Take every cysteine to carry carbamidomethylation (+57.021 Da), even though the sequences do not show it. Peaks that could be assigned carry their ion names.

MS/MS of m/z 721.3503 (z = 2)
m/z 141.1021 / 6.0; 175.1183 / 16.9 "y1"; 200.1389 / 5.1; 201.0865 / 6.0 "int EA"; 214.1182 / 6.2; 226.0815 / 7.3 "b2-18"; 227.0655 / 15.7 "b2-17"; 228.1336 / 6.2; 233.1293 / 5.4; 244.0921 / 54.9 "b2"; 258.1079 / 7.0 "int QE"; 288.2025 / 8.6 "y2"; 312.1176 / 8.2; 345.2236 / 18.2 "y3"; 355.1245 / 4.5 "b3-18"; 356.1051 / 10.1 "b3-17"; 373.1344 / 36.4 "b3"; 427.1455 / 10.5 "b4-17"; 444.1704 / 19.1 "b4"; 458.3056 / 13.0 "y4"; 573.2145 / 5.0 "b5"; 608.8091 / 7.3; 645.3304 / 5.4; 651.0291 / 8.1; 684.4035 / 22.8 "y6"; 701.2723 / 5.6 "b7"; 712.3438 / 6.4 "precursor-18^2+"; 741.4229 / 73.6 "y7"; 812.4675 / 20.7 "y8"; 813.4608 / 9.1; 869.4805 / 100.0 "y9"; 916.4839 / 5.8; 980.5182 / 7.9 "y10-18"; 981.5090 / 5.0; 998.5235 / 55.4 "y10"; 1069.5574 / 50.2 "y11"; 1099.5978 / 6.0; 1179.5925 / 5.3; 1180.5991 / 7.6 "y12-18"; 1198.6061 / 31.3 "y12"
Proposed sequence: DQEAEGAGPELGLR (confident)
Modified residues: none; Chemical formula: C59H96N18O24; Matched intensity: 87%; Protein's organism: Homo sapiens; Observed mass: 1440.686 Da; Order taken from the database: D1-Q2, P9-E10

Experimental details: Sample from Homo sapiens. A COFRADIC protocol is applied to enrich ubiquitinated peptides from a native human Jurkat cell lysate and map endogenous ubiquitination sites without tagged ubiquitin or remnant antibodies. A single lysate was processed and its COFRADIC fractions were analysed separately by LC-MS/MS. Sample details: run type: fraction series; strain: Jurkat; material: cell lysate; extract: ubiquitinated peptides (COFRADIC enrichment); method: Q Exactive. Fragmentation was done with HCD.